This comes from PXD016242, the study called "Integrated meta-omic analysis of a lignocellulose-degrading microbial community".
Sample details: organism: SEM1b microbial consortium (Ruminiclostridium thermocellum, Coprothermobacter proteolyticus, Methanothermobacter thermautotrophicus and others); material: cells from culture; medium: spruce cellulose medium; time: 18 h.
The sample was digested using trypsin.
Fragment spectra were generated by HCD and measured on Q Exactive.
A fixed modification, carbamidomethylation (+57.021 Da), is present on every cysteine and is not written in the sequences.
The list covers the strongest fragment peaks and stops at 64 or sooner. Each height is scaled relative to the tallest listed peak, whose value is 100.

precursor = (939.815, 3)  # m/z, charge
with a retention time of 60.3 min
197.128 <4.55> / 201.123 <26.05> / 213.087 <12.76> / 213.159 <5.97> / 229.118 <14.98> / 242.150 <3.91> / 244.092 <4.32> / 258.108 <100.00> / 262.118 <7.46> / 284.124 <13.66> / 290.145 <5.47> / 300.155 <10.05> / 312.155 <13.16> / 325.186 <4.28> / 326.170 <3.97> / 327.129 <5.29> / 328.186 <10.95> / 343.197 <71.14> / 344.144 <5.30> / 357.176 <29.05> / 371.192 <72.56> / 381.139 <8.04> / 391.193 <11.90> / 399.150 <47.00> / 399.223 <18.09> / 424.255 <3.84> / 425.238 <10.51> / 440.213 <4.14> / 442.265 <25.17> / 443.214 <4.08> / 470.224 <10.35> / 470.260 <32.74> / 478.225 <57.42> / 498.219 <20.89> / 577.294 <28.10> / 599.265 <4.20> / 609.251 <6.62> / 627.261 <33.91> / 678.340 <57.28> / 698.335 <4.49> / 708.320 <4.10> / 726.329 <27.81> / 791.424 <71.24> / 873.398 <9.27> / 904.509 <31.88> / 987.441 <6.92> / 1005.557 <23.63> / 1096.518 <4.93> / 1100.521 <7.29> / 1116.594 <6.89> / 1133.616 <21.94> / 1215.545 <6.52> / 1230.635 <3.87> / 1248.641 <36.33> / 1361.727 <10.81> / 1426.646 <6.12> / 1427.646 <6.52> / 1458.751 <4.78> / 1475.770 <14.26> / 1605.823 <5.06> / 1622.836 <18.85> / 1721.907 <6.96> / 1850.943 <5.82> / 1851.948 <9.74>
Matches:
1. AADIVPDADVEVFNLDQTILTVSTDR: 0.90
Elemental formula: C122H197N31O45 | Intensity explained: 89% | Cleavages seen: 18 of 25 | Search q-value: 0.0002 | From protein: DNA-directed RNA polymerase subunit alpha (COPRO5265_0985, B5Y960) | Residues the ladder does not order: A1-D3, P6-V10, D25-R26
Annotated peaks:
258.108	b3
371.192	b4
791.424	y7
343.197	a4
478.225	y4
678.340	y6
399.150	int PDAD
1248.641	y11
627.261	int PDADVE
470.260	b5
904.509	y8
357.176	int LDQ
577.294	y5
201.123	int TV
442.265	a5
1005.557	y9
1133.616	y10
498.219	int PDADV
1622.836	y14
399.223	int ADIV
229.118	int DI
1475.770	y13
284.124	int PDA
312.155	int VPD
213.087	int PD
391.193	y3
328.186	int DIV
1361.727	y12
425.238	int DIVP
300.155	int ADI
1851.948	y16 isotope
262.118	int FN
1721.907	y15
1116.594	y10-NH3
213.159	int IV
1850.943	y16
290.145	y2
344.144	int DVE
1605.823	y14-NH3
1096.518	b11
1458.751	y13-NH3
197.128	int VP
244.092	int DQ
443.214	int DVEV
1230.635	y11-H2O